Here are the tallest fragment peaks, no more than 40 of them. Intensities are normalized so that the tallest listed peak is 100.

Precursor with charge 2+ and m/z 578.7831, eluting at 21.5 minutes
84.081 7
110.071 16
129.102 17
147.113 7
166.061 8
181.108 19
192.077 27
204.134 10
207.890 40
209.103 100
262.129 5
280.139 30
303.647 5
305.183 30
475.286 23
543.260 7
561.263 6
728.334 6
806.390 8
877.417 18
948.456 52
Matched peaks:
mz,ion
147.113,y1 +K
204.134,y2 +G
305.183,y3 +T
475.286,y5 +GI
806.390,y8 +SED
877.417,y9 +A
948.456,y10 +A
543.260,y11(2+) +H
209.103,b2 +AH
280.139,b3 +A
129.102,y1-H2O
262.129,b3-H2O
181.108,a2
84.081,imm. K-NH3
110.071,imm. H
Best hit: AHAASEDGITGK (prob. 99%)
PTMs: none
Theoretical neutral mass: 1155.5520 Da
Mass error: -0.3 ppm
Intensity explained: 79%
Backbone bonds with an ion: 8 of 11
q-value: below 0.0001

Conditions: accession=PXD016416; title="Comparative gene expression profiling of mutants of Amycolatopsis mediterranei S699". Organism: Amycolatopsis mediterranei S699. Sample details: material: cells. The sample was digested using trypsin. Acquisition was done on Q Exactive.